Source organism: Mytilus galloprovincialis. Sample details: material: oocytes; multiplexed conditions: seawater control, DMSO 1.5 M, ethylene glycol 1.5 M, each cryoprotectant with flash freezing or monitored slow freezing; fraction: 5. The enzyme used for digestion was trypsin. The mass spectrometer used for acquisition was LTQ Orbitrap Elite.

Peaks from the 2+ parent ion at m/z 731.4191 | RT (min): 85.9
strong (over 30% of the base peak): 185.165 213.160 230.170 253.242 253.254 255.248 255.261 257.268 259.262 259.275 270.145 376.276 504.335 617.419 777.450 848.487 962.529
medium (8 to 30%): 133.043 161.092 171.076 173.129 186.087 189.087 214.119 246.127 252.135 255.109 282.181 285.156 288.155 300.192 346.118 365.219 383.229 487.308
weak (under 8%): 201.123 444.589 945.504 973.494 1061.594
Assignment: LVSTVNAC[Carbamidomethyl]IQK[TMT6plex] - 99%
Modifications: carbamidomethylation on C8 and a TMT 6/10/11-plex tag on K11
Precursor error: +0.9 ppm
Intensity explained: 65%
Cleavages seen: 9 of 10
Protein's organism: Mytilus galloprovincialis
Observed mass: 1460.824 Da
Ions assigned: y1+ +K[TMT6plex] at 376.276, y2+ +Q at 504.335, y3+ +I at 617.419, y4+ +C[Carbamidomethyl] at 777.450, y5+ +A at 848.487, y6+ +N at 962.529, y7+ +V at 1061.594, b2+ +LV at 213.160, b3+ +S at 300.192, y2-NH3+ at 487.308, y6-NH3+ at 945.504, b3-H2O+ at 282.181, b4-H2O+ at 383.229, a2+ at 185.165, internal-ST-CO at 161.092, internal-ST-H2O at 171.076, internal-TV-CO at 173.129, internal-NA at 186.087, internal-ST at 189.087, internal-TV at 201.123, internal-VN at 214.119, internal-VST-H2O at 270.145, internal-VNA at 285.156, internal-VST at 288.155, internal-NAC[Carbamidomethyl] at 346.118, C(cam) immonium at 133.043, cleaved tag at 230.170